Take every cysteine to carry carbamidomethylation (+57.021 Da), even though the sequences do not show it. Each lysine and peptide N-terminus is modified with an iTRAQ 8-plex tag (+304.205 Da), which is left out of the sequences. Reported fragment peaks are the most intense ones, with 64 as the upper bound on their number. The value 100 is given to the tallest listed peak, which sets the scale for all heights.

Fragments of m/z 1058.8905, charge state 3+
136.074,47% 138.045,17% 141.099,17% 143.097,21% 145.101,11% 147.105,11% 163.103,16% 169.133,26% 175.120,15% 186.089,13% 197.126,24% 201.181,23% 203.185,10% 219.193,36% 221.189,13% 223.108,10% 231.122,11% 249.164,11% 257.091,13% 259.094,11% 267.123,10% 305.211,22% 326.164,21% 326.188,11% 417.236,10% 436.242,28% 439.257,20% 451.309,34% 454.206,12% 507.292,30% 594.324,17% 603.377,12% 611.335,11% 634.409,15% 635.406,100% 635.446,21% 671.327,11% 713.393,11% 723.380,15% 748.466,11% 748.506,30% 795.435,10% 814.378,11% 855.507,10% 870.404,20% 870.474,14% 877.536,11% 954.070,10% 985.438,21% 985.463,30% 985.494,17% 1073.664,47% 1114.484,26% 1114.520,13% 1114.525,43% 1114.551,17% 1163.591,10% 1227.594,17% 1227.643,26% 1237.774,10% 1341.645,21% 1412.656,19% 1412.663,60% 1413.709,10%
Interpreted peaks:
* 635.406 = y3 +PSK
* 877.536 = y5 +EL
* 1073.664 = y7 +PV
* 507.292 = b2 +MA
* 594.324 = b3 +S
* 985.463 = b6 +FED
* 1114.520 = b7 +E
* 1227.594 = b8 +L
* 1341.645 = b9 +N
* 1412.663 = b10 +A
* 723.380 = b4-H2O
* 439.257 = int(PVEL)
* 136.074 = imm. Y
Suggested sequence: MASFEDELNAYSYLYPVELPSK (confidence 0.90)
Modifications: only the fixed ones | Molecular formula: C132[13C]14H220N30[15N]2O44S | Calculated mass: 3173.6092 Da | Precursor mass error: +12.7 ppm | Explained intensity: 33% | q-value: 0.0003 | Precursor neutral mass: 3173.650 Da | Order not fixed by the main ion series: M1-A2, F4-D6, Y11-Y15, P16-V17, E18-L19, P20-K22

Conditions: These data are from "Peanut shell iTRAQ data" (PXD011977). Sample: Arachis hypogaea. The sample: run type: fraction series; material: shell; extract: high-pH reversed-phase peptide fraction; itraq channels: mixed treatment conditions. The enzyme used for digestion was trypsin. Recorded on TripleTOF 5600.